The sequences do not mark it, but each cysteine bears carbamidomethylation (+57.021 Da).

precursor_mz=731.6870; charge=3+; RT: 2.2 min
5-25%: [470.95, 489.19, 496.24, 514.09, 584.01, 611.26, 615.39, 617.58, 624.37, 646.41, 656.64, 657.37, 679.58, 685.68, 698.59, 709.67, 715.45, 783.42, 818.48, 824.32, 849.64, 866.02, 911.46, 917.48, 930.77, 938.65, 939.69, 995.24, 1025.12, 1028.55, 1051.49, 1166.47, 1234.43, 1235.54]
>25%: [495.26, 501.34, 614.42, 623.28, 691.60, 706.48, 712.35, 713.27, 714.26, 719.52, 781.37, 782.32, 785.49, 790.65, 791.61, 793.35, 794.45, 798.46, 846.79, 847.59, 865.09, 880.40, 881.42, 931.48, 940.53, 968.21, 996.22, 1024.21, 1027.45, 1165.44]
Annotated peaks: 495.26 [y4+]; 623.28 [y5+ +Q]; 793.35 [y7+ +GI]; 940.53 [y8+ +F]; 470.95 [y8++]; 1027.45 [y9+ +S]; 706.48 [y13++]; 865.09 [y16++ +FGL]; 938.65 [y17++ +F]; 996.22 [y18++ +D]; 611.26 [b5+]; 781.37 [b7+ +GL]; 880.40 [b8+ +V]; 1165.44 [b11+ +DGL]; 785.49 [b15++]; 849.64 [b16++ +Q]; 496.24 [y4+ M+1]; 624.37 [y5+ M+1]; 794.45 [y7+ M+1]; 1028.55 [y9+ M+1]; 1166.47 [b11+ M+1]
Candidates:
1. NSDFFGLVDGLSFGIQYQGK isolated at M+1 (50%)
2. N[Deamidated]SDFFGLVDGLSFGIQYQGK (35%)
The extra dalton could be deamidation or an isotope peak.
Observed mass: 2192.039 Da (M+1 peak)

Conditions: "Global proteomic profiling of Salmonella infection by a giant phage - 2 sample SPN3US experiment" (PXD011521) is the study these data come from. Proteins were cut into peptides with trypsin. Recorded on LTQ Orbitrap Velos. Fragment tolerance: 0.5 m/z.